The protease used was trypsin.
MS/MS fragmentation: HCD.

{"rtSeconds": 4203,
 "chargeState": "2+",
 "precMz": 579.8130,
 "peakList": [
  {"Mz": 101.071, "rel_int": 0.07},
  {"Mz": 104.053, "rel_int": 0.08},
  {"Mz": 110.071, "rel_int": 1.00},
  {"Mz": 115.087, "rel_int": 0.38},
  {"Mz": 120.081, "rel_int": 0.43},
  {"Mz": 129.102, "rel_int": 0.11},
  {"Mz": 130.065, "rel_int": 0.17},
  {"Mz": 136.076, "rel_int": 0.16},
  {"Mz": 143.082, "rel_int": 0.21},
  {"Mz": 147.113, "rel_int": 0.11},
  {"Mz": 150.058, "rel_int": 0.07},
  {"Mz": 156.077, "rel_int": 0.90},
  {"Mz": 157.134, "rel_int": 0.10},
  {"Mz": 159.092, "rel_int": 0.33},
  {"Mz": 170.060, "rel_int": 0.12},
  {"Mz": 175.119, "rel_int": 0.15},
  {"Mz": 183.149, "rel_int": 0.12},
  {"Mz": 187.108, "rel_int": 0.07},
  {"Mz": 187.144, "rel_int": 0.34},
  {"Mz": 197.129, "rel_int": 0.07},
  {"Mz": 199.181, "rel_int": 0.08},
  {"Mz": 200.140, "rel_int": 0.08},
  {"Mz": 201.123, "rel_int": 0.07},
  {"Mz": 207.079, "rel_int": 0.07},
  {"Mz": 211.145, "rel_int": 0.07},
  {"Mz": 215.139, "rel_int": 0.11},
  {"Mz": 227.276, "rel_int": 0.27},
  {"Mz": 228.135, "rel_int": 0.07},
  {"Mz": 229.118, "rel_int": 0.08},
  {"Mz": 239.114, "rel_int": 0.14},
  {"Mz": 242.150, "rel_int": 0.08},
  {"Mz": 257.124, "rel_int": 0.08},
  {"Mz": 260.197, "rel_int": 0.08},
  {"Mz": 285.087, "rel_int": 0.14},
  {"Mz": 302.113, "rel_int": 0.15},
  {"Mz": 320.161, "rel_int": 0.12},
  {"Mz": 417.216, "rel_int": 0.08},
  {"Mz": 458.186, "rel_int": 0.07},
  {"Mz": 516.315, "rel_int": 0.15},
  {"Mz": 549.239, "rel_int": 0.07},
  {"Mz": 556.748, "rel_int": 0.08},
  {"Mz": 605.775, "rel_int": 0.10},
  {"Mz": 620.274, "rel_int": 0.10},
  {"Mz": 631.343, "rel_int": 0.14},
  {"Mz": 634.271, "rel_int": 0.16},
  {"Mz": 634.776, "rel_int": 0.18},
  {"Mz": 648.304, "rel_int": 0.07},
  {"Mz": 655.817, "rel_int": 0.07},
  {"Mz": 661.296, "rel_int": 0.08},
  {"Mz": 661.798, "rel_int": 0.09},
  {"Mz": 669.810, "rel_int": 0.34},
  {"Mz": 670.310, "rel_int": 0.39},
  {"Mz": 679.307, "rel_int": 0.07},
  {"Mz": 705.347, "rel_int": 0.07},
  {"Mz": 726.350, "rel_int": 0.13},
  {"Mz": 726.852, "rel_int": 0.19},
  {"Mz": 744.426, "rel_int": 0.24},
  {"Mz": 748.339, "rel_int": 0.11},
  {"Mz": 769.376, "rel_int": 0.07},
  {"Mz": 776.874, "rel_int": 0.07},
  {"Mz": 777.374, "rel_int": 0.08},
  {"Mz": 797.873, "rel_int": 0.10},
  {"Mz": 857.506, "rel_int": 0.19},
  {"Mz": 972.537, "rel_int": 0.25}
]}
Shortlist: {"WDILDEVIR": 0.99}
Modified residues: none
Formula: C53H83N13O16
Calculated mass: 1157.6081 Da
Intensity explained: 15%
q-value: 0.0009
Termini: one end was not made by the enzyme
Order taken from the database: E6-I8
Peak assignments: imm. W 159.092 | y1 175.119 | b2 302.113 | y4 516.315 | y5 631.343 | y6 744.426 | y7 857.506 | y8 972.537